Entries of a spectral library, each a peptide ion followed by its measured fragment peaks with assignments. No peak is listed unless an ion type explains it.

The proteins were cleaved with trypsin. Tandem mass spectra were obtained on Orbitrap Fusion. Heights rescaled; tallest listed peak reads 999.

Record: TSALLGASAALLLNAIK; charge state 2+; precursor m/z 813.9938
147.113=148 = y1+
171.076=115 = b2-H2O+
199.180=190 = internal LL-CO
227.175=213 = internal LL
242.113=415 = b3-H2O+
260.123=442 = b3+
345.213=104 = a4+
355.197=174 = b4-H2O+
373.207=239 = b4+
445.277=181 = y4+
458.296=130 = a5+
468.281=123 = b5-H2O+
486.293=129 = b5+
558.359=122 = y5+
671.447=126 = y6+
855.567=285 = y8+
926.603=203 = y9+
1013.633=348 = y10+
1084.662=128 = y11+
1141.691=999 = y12+
1254.775=287 = y13+
Confidence: near certain

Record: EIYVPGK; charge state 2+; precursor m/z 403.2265
102.055=15 = a1+
129.102=67 = y1-H2O+
130.086=28 = y1-NH3+
136.075=412 = Y immonium
147.113=101 = y1+
155.081=21 = internal PG
186.123=32 = y2-H2O+
197.128=202 = internal VP
204.134=148 = y2+
215.139=219 = a2+
225.123=23 = b2-H2O+
235.144=130 = internal YV-CO
243.134=23 = b2+
263.139=32 = internal YV
282.163=10 = y5++
283.176=46 = y3-H2O+
301.187=999 = y3+
360.192=31 = internal YVP
388.187=92 = b3-H2O+
400.255=90 = y4+
563.318=71 = y5+
Confidence: near certain

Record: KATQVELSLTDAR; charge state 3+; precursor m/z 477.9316
158.092=48 = y1-NH3+
173.128=197 = internal LS-CO
175.118=147 = y1+
183.112=41 = b2-NH3+
201.123=125 = internal LS
229.119=41 = internal VE
230.113=57 = internal TQ
231.619=45 = y4++
246.155=999 = y2+
322.671=111 = y6-H2O++
329.181=123 = b6++
361.182=239 = y3+
411.231=41 = b4-H2O+
412.219=125 = b4-NH3+
429.244=298 = b4+
458.224=64 = internal TQVE
462.230=927 = y4+
500.317=62 = a5+
511.287=95 = b5-NH3+
528.313=368 = b5+
575.313=507 = y5+
585.307=80 = b11-NH3++
629.356=67 = a6+
639.345=91 = b6-H2O+
640.331=81 = b6-NH3+
644.335=161 = y6-H2O+
657.355=722 = b6+
662.345=931 = y6+
757.417=80 = y7-H2O+
770.438=214 = b7+
775.428=380 = y7+
839.459=174 = b8-H2O+
857.464=159 = b8+
886.457=50 = y8-H2O+
904.469=73 = y8+
Confidence: near certain

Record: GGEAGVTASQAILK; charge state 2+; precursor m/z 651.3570
129.102=91 = y1-H2O+
130.086=31 = y1-NH3+
147.112=84 = y1+
187.071=37 = internal GE
201.087=133 = internal EA
216.097=40 = a3+
228.134=25 = internal AGV
244.093=309 = b3+
258.108=39 = internal GEA
260.197=94 = y2+
287.136=56 = a4+
297.119=41 = b4-H2O+
315.130=156 = b4+
329.182=28 = internal AGVT
344.157=28 = a5+
354.140=53 = b5-H2O+
358.173=27 = internal ASQA
372.152=147 = b5+
373.281=66 = y3+
443.225=173 = a6+
444.318=58 = y4+
453.210=85 = b6-H2O+
471.220=131 = b6+
520.809=22 = y11-H2O++
572.382=26 = y5+
625.295=34 = b8-H2O+
642.349=61 = p-H2O++
659.409=214 = y6+
730.446=301 = y7+
813.476=28 = y8-H2O+
831.493=999 = y8+
930.560=167 = y9+
987.582=480 = y10+
1058.620=103 = y11+
Confidence: near certain